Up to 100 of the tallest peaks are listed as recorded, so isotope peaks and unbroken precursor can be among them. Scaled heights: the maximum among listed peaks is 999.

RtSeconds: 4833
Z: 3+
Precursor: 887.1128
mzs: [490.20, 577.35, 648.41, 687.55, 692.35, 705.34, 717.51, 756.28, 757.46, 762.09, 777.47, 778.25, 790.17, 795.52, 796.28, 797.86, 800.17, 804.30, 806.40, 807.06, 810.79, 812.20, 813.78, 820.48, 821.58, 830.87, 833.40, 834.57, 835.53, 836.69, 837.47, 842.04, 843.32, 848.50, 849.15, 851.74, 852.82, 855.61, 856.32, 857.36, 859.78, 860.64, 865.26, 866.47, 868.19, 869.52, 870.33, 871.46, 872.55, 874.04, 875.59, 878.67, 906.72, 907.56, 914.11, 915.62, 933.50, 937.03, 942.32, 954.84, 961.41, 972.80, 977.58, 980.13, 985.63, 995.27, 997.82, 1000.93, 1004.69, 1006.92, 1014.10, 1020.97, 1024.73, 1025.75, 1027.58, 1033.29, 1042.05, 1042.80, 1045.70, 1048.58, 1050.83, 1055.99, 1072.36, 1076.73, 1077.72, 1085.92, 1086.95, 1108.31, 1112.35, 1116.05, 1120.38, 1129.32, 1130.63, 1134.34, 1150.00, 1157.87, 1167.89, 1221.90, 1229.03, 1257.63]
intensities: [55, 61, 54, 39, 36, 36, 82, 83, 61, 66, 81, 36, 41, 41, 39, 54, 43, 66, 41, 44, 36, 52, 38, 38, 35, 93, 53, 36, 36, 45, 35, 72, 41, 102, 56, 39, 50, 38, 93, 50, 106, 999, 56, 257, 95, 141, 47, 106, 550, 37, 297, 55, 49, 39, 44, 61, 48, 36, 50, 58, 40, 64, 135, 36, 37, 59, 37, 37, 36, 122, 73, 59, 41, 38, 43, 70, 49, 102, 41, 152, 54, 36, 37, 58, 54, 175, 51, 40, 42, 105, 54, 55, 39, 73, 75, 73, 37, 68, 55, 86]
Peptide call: [+57.0215]-SSVKTLAYLFSGAQTAEAEASSGGAAK, probability 40%; or SSVK[+57.0215]TLAYLFSGAQTAEAEASSGGAAK, probability 20%; or another sequence or form, probability 40%
What each peak is for the leading candidate: y7 577.35; y8 648.41; y9 777.47; y10 848.50; y11 977.58; y12 1048.58; b14(2+) 756.28; b19(2+) 1006.92; b21(2+) 1085.92; y19-H2O(2+) 868.19

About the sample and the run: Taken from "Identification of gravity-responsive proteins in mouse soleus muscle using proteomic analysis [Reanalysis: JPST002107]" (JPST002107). Species of origin: Mus musculus. Enzyme: trypsin. The measurements used LTQ Orbitrap Elite as the mass spectrometer and CID for fragmentation. Expect fragment mass errors of up to 0.5 m/z.